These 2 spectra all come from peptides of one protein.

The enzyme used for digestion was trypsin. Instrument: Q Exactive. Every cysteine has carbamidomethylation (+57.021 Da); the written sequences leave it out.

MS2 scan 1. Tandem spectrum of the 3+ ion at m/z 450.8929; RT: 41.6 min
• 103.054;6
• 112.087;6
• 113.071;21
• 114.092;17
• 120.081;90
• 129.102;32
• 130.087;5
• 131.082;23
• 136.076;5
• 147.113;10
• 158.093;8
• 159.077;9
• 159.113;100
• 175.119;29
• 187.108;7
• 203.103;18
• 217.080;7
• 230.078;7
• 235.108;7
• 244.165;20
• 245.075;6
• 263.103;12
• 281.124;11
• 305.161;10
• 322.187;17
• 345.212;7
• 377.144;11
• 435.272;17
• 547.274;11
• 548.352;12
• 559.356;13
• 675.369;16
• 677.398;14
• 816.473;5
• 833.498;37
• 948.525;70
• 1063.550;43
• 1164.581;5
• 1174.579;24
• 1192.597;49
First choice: GTEDDRELIFR, 99%
Peak assignments: 112.09 = R-NH3 immonium, 120.08 = F immonium, 131.08 = a_2+, 158.09 = y_1-NH3+, 159.08 = b_2+, 175.12 = y_1+, 217.08 = int(ED-CO), 245.08 = int(ED), 305.16 = y_2-NH3+, 322.19 = y_2+, 435.27 = y_3+, 548.35 = y_4+, 677.40 = y_5+, 816.47 = y_6-NH3+, 833.50 = y_6+, 948.53 = y_7+, 1063.55 = y_8+, 1174.58 = y_9-H2O+, 1192.60 = y_9+
Probably mixed in: SVFDNLKSDTPK [z=3] - 147.11 = y_1+, 187.11 = b_2+, 244.17 = y_2+, 345.21 = y_3+, 547.27 = y_5+, 675.37 = y_6+, 1164.58 = y_10+

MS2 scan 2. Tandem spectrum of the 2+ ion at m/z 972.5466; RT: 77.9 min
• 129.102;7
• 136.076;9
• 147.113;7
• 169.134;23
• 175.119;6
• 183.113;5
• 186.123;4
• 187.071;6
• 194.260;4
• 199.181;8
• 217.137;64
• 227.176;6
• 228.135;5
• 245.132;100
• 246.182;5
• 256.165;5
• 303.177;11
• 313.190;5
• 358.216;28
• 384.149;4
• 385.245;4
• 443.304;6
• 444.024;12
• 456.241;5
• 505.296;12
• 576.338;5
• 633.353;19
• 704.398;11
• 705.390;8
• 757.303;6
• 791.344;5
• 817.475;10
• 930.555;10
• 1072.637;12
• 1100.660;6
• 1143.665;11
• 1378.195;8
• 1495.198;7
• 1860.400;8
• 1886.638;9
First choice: IMLLNDTAAALLAGASTAVK, 99%
Peak assignments: 129.10 = y_1-H2O+, 147.11 = y_1+, 199.18 = int(LL-CO), 217.14 = a_2+, 227.18 = int(LL), 228.14 = int(LN), 245.13 = b_2+, 246.18 = y_2+, 256.17 = int(AAL), 358.22 = b_3+, 456.24 = int(LLND), 505.30 = y_5+, 576.34 = y_6+, 633.35 = y_7+, 704.40 = y_8+, 817.48 = y_9+, 930.56 = y_10+, 1072.64 = y_12+, 1143.67 = y_13+

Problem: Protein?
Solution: Hexokinase (FUT82_04650, A0A0B7GQK8, Treponema phagedenis).

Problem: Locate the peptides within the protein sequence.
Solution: IMLLNDTAAALLAGASTAVK (188-207), GTEDDRELIFR (348-358).

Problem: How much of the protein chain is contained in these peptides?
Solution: In residues: 31 of 446, or 7%.